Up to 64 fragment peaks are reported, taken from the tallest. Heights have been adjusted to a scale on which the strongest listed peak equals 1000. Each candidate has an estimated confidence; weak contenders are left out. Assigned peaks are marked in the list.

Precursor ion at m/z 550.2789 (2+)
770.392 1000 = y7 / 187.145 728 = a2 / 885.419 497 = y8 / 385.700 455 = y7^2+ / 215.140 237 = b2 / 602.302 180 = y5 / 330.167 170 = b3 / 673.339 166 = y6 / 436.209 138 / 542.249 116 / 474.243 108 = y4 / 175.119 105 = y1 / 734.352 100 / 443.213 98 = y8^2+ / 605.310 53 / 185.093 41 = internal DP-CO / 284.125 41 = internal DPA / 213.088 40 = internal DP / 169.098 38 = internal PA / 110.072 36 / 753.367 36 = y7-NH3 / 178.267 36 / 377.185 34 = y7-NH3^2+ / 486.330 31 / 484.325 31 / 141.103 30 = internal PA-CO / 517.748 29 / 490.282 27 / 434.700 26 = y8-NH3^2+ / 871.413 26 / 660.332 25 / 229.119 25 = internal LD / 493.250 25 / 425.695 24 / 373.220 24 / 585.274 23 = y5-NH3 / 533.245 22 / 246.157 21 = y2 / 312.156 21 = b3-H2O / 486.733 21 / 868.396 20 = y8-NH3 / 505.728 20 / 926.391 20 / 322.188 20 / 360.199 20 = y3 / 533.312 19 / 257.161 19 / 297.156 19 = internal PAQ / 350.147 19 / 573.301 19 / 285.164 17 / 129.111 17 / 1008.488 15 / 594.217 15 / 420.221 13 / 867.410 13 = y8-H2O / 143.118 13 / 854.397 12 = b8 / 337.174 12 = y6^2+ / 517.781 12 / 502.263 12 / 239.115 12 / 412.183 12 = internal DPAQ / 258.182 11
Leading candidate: TLDPAQNNAR
Certainty: firm, 99%
Precursor mass error: +1.3 ppm
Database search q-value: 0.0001
Protein match: Dipeptide ABC transporter, substrate-binding protein (dppAf, Q2JZ57)
Protein positions: 41-50
Taxon: Rhizobium etli
Probable co-eluting peptide: ETHEDIMAR, charge 2, m/z 551.25; its peaks: y4 = 490.282, y5 = 605.310, y6 = 734.352, y7 = 871.413

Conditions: Sample from Rhizobium etli CFN 42. Sample details: strain: CFN42; material: free-living cells; setting: free-living culture; time: 6 h growth; medium: minimal medium with ammonium chloride and succinate. Proteins were proteolysed with trypsin. Instrument: LTQ (fragmentation by HCD).